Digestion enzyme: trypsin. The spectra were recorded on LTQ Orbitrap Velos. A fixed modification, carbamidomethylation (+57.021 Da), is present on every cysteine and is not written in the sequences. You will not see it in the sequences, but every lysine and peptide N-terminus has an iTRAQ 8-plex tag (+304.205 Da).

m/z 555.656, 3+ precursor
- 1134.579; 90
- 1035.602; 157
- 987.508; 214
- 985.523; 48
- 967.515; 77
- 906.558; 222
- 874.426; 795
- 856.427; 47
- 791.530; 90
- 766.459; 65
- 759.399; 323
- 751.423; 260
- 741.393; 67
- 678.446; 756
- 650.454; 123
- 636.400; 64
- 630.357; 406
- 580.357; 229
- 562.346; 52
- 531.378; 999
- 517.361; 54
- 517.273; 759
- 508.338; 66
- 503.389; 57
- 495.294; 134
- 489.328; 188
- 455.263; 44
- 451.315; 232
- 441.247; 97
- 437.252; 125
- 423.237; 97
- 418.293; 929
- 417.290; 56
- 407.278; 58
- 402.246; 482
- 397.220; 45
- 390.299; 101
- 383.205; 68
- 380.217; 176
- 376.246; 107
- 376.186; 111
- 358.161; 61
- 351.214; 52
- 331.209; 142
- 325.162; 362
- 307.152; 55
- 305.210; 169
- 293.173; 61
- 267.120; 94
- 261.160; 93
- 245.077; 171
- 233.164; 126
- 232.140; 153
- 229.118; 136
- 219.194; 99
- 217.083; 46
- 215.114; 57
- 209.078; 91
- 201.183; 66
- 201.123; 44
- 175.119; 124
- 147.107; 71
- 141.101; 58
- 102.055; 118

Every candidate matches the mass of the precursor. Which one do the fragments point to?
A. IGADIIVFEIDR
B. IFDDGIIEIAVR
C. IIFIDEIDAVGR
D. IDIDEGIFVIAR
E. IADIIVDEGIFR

Option C: IIFIDEIDAVGR.

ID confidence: 99%
Peak identities: 531.38: b2+, 418.29: b1+, 874.43: y8+, 517.27: y5+, 678.45: b3+, 402.25: y4+, 630.36: y6+, 759.40: y7+, 906.56: b5+, 987.51: y9+, 245.08: int(DE), 305.21: intact tag, 1035.60: b6+, 232.14: y2+, 331.21: y3+, 229.12: int(ID), 233.16: int(IF-CO), 175.12: y1+, 650.45: a3+, 102.06: Imm-E, 376.19: int(FID), 390.30: a1+, 261.16: int(IF), 1134.58: y10+, 791.53: b4+, 741.39: y7-H2O+, 358.16: int(IDE), 503.39: a2+, 215.11: y2-NH3+, 217.08: int(DE-CO), 201.12: int(ID-CO)